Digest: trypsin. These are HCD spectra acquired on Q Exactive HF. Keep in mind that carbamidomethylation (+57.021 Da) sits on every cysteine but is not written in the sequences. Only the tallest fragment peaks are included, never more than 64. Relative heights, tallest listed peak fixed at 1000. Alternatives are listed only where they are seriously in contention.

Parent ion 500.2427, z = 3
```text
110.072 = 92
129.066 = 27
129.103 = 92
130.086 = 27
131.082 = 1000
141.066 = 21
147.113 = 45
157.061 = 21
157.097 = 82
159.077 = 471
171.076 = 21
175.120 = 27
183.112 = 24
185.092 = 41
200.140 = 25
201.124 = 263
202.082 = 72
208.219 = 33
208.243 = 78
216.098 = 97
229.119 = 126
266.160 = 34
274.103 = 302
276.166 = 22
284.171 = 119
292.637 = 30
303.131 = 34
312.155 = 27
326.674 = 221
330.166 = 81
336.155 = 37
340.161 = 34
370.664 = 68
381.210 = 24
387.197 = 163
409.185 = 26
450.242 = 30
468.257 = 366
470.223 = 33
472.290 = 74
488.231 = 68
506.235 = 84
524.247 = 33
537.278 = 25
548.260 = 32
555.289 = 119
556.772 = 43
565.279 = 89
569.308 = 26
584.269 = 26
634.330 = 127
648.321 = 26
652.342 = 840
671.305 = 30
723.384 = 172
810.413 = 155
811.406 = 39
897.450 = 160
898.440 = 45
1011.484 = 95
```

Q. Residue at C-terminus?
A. K (lysine).

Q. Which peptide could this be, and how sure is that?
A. SADLTNSSAPSPSHK - very high, 99%

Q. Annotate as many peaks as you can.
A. y1 (147.113), y2 (284.171), y4 (468.257), y5 (555.289), y6 (652.342), y6 2+ (326.674), y7 (723.384), y8 (810.413), y9 (897.450), y10 (1011.484), y11 2+ (556.772), b2 (159.077), b3 (274.103), b5 (488.231), y1-H2O (129.103), y1-NH3 (130.086), y2-H2O (266.160), y4-H2O (450.242), y5-H2O (537.278), y6-H2O (634.330), y11-NH3 2+ (548.260), b2-H2O (141.066), b5-H2O (470.223), b6-H2O (584.269), b7-H2O (671.305), a2 (131.082), internal-PS-CO (157.097), internal-PS (185.092), internal-DL-CO (201.124), internal-NS (202.082), internal-TN (216.098), internal-DL (229.119), internal-TNS (303.131), internal-DLT-H2O (312.155), internal-DLT (330.166), internal-SPSH (409.185), internal-PSPSH (506.235), immonium H (110.072)

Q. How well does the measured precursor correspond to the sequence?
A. Error in ppm: +0.2 (calculated m/z 500.2426).

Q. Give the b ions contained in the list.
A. b2, b3 and b5.

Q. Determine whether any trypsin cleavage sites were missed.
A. The peptide contains none.

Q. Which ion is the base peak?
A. m/z 131.082 is a2: the first 2 residues (SA), charge 1+, minus CO.